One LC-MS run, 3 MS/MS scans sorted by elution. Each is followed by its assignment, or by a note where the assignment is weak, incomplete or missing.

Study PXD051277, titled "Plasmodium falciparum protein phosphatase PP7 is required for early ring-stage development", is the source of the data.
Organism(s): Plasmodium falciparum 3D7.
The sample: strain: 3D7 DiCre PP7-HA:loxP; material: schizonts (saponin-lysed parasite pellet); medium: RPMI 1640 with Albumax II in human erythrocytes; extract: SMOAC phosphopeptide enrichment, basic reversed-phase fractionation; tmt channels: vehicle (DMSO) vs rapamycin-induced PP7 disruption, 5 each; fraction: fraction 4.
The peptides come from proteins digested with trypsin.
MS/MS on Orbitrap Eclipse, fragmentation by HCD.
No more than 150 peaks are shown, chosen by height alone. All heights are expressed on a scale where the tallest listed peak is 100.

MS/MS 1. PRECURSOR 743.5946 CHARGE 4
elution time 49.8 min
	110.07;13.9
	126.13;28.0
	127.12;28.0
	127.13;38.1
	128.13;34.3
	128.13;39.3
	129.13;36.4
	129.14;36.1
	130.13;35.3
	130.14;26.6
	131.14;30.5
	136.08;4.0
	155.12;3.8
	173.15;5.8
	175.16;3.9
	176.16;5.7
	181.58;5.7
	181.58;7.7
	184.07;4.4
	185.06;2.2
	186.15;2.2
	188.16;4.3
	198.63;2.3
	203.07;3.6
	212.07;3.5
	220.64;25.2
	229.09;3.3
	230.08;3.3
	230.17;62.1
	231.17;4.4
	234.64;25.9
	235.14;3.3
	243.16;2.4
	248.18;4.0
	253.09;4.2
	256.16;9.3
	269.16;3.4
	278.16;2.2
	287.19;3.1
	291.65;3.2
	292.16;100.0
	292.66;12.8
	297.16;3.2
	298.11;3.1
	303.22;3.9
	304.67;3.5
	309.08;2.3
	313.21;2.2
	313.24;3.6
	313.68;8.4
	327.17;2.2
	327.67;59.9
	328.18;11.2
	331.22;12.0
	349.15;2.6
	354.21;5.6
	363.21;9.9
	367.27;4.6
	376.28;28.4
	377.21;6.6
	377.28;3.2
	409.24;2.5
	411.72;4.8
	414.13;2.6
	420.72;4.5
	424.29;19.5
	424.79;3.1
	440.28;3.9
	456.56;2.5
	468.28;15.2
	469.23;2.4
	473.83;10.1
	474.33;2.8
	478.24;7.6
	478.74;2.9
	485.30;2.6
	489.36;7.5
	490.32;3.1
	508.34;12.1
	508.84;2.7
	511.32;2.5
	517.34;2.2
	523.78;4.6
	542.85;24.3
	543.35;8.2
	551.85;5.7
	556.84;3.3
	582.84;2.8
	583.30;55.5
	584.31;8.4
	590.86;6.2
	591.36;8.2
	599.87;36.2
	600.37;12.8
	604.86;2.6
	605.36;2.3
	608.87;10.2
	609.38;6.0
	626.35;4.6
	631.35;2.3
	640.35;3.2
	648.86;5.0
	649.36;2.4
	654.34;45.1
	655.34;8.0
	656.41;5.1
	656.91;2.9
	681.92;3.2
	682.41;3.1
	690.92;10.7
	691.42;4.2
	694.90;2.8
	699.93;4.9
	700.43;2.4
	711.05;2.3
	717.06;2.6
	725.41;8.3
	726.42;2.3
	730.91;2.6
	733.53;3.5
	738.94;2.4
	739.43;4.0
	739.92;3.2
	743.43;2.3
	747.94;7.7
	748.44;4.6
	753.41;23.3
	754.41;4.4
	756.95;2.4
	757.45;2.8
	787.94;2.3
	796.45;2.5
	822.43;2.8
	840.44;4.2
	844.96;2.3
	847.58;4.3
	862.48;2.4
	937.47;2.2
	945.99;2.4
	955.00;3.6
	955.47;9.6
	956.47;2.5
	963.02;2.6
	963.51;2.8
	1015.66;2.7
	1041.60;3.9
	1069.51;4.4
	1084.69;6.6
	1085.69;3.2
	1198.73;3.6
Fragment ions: 376.28 [y1], 733.53 [y2], 367.27 [y2(2+)], 847.58 [y3], 424.29 [y3(2+)], 473.83 [y4(2+)], 331.22 [b1], 468.28 [b2], 234.64 [b2(2+)], 583.30 [b3], 292.16 [b3(2+)], 654.34 [b4], 327.67 [b4(2+)], 753.41 [b5], 377.21 [b5(2+)], 840.44 [b6], 420.72 [b6(2+)], 955.47 [b7], 478.24 [b7(2+)], 1069.51 [b8], 1015.66 [y5-H3PO4], 508.34 [y5-H3PO4(2+)], 648.86 [y7-H3PO4(2+)], 822.43 [b6-H2O], 411.72 [b6-H2O(2+)], 937.47 [b7-H2O], 469.23 [b7-H2O(2+)], 303.22 [a1], 440.28 [a2], 626.35 [a4], 725.41 [a5], 185.06 [int(SD-H2O)], 203.07 [int(SD)], 229.09 [int(NN)], 230.08 [int(DN)], 253.09 [int(HD)], 110.07 [Imm-H], 230.17 [tag ion], 126.13 [reporter ion], 127.12 [reporter ion], 127.13 [reporter ion], 128.13 [reporter ion], 128.13 [reporter ion], 129.13 [reporter ion], 129.14 [reporter ion], 130.13 [reporter ion], 130.14 [reporter ion], 131.14 [reporter ion], 231.17 [tag ion iso1], 235.14 [b2(2+) iso1], 292.66 [b3(2+) iso1], 328.18 [b4(2+) iso1], 377.28 [y1 iso1], 424.79 [y3(2+) iso1], 474.33 [y4(2+) iso1], 478.74 [b7(2+) iso1], 508.84 [y5-H3PO4(2+) iso1], 584.31 [b3 iso1], 649.36 [y7-H3PO4(2+) iso1], 655.34 [b4 iso1], 726.42 [a5 iso1], 754.41 [b5 iso1], 956.47 [b7 iso1]
Likeliest peptide: [TMT6plex]-THDAVSDNNNS[Phospho]INS[Phospho]S[Phospho]VNK[TMT6plex]K[TMT6plex] [probable]
Organism: Plasmodium falciparum

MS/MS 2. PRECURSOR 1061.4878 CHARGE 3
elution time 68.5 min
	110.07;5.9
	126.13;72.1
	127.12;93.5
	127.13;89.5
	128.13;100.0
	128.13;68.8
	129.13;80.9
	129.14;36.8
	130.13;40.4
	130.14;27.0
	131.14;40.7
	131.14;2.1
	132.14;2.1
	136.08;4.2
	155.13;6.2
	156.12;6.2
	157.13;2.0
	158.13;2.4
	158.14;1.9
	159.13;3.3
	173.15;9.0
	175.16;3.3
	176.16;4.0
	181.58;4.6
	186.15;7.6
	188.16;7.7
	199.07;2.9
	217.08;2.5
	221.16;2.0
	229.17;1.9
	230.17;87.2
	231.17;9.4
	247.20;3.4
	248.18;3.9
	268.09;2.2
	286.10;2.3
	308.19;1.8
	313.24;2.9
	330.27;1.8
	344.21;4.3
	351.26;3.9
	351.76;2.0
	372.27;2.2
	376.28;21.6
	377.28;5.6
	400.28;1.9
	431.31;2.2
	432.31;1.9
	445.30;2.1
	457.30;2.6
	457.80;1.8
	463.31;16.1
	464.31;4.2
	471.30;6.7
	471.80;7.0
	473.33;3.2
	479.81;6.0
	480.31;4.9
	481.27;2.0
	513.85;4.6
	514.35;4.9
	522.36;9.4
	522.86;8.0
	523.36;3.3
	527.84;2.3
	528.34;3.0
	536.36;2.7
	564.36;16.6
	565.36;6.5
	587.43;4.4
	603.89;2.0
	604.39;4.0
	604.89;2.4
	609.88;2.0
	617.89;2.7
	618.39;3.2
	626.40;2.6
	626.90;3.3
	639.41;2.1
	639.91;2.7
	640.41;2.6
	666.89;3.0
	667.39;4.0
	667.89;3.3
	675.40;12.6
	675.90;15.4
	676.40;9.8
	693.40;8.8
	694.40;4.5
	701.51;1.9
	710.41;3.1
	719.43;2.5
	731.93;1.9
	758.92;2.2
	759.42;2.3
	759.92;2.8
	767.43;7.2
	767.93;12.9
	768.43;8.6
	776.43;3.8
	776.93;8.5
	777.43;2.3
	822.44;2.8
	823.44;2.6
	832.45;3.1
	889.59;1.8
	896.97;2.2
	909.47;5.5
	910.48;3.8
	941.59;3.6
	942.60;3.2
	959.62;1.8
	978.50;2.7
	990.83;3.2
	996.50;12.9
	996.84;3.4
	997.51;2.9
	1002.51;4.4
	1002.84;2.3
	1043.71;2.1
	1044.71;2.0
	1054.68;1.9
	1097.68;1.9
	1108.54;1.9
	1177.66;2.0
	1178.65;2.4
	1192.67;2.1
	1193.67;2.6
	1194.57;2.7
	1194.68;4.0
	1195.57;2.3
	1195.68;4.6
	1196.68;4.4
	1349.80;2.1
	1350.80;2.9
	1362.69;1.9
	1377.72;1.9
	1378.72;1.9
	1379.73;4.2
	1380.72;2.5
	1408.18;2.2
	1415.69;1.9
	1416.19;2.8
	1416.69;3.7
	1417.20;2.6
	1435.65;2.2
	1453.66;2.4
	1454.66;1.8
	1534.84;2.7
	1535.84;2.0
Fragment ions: 376.28 [y1], 463.31 [y2], 564.36 [y3], 693.40 [y4], 822.44 [y5], 909.47 [y6], 996.50 [y7], 587.43 [b1], 372.27 [b2(2+)], 479.81 [b4(2+)], 536.36 [b5(2+)], 617.89 [b6(2+)], 1349.80 [b7], 675.40 [b7(2+)], 445.30 [y2-H2O], 978.50 [y7-H2O], 1194.57 [y9-H3PO4], 941.59 [b4-NH3], 471.30 [b4-NH3(2+)], 1054.68 [b5-NH3], 527.84 [b5-NH3(2+)], 666.89 [b7-NH3(2+)], 767.43 [b9-H3PO4(2+)], 136.08 [Imm-Y], 230.17 [tag ion], 126.13 [reporter ion], 127.12 [reporter ion], 127.13 [reporter ion], 128.13 [reporter ion], 128.13 [reporter ion], 129.13 [reporter ion], 129.14 [reporter ion], 130.13 [reporter ion], 130.14 [reporter ion], 131.14 [reporter ion], 131.14 [reporter ion], 132.14 [reporter ion iso1], 231.17 [tag ion iso1], 377.28 [y1 iso1], 464.31 [y2 iso1], 471.80 [b4-NH3(2+) iso1], 480.31 [b4(2+) iso1], 528.34 [b5-NH3(2+) iso1], 565.36 [y3 iso1], 618.39 [b6(2+) iso1], 667.39 [b7-NH3(2+) iso1], 667.89 [b7-NH3(2+) iso2], 675.90 [b7(2+) iso1], 676.40 [b7(2+) iso2], 694.40 [y4 iso1], 767.93 [b9-H3PO4(2+) iso1], 768.43 [b9-H3PO4(2+) iso2], 823.44 [y5 iso1], 910.48 [y6 iso1], 942.60 [b4-NH3 iso1], 997.51 [y7 iso1], 1195.57 [y9-H3PO4 iso1], 1350.80 [b7 iso1]
Likeliest peptide: [TMT6plex]-K[TMT6plex]RTNIYDS[Phospho]DEES[Phospho]ESSEETSK[TMT6plex] as its M+1 isotope [favoured]; else [TMT6plex]-K[TMT6plex]RTNIYDS[Phospho]DEESES[Phospho]SEETSK[TMT6plex] as its M+1 isotope [outside chance]
The peaks do not settle the modification site.
Organism: Plasmodium falciparum

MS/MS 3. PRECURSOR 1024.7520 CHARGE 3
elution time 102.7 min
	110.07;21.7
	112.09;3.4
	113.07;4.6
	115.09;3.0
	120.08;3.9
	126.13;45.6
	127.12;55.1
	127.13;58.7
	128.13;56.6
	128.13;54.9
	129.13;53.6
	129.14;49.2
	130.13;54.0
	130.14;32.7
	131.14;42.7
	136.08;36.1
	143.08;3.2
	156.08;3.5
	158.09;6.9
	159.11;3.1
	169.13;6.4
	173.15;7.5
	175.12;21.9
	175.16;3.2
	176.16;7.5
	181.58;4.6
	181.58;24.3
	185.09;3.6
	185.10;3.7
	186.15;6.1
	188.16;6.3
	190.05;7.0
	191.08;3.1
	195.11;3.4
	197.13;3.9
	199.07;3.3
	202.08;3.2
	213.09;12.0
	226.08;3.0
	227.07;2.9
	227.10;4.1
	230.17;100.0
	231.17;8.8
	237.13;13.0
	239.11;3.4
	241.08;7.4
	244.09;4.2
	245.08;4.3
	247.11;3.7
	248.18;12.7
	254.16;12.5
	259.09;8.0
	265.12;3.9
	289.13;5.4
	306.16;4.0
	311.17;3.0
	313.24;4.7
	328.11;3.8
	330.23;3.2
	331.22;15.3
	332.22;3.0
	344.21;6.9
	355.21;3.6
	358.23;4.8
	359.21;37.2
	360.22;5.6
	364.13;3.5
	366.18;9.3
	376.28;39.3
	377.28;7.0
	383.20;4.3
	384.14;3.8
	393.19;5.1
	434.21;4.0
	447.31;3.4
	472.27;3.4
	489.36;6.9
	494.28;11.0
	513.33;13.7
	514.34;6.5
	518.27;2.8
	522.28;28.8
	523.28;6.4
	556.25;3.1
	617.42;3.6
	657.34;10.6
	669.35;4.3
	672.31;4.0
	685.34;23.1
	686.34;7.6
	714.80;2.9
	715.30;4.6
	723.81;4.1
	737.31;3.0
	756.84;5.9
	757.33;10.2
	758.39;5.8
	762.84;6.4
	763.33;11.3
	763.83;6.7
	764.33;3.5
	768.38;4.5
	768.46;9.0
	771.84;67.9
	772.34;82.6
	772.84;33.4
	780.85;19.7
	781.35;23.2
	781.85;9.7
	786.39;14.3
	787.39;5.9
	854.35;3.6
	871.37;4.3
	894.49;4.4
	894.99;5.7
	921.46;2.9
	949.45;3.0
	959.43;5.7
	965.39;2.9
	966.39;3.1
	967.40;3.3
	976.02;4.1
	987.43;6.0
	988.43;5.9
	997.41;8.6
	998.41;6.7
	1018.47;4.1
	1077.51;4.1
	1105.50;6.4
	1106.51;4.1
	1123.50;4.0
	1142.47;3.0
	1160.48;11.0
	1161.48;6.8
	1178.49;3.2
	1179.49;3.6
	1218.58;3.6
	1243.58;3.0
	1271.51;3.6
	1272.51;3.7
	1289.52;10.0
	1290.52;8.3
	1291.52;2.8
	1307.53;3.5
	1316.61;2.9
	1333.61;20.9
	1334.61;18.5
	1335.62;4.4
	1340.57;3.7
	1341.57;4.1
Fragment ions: 175.12 [y1], 306.16 [y2], 393.19 [y3], 556.25 [y4], 757.33 [y6], 871.37 [y7], 359.21 [b1], 522.28 [b2], 685.34 [b3], 786.39 [b4], 949.45 [b5], 158.09 [y1-NH3], 289.13 [y2-NH3], 854.35 [y7-NH3], 997.41 [y9-H3PO4], 1160.48 [y10-H3PO4], 1289.52 [y11-H3PO4], 771.84 [y13-H3PO4(2+)], 768.38 [b4-H2O], 1018.47 [b6-H3PO4], 1105.50 [b7-H3PO4], 1218.58 [b8-H3PO4], 1333.61 [b9-H3PO4], 331.22 [a1], 494.28 [a2], 657.34 [a3], 758.39 [a4], 383.20 [int(PRE)], 112.09 [Imm-R-NH3], 136.08 [Imm-Y], 230.17 [tag ion], 126.13 [reporter ion], 127.12 [reporter ion], 127.13 [reporter ion], 128.13 [reporter ion], 128.13 [reporter ion], 129.13 [reporter ion], 129.14 [reporter ion], 130.13 [reporter ion], 130.14 [reporter ion], 131.14 [reporter ion], 231.17 [tag ion iso1], 332.22 [a1 iso1], 360.22 [b1 iso1], 523.28 [b2 iso1], 686.34 [b3 iso1], 772.34 [y13-H3PO4(2+) iso1], 772.84 [y13-H3PO4(2+) iso2], 787.39 [b4 iso1], 998.41 [y9-H3PO4 iso1], 1106.51 [b7-H3PO4 iso1], 1161.48 [y10-H3PO4 iso1], 1290.52 [y11-H3PO4 iso1], 1291.52 [y11-H3PO4 iso2], 1334.61 [b9-H3PO4 iso1], 1335.62 [b9-H3PO4 iso2]
Likeliest peptide: [TMT6plex]-EYYTYS[Phospho]SIDPREYGS[Phospho]NSNYSMR as its M+1 isotope [favoured]; else [TMT6plex]-EYYTYSS[Phospho]IDPREYGS[Phospho]NSNYSMR as its M+1 isotope [outside chance]
The peaks do not settle the modification site.
Organism: Plasmodium falciparum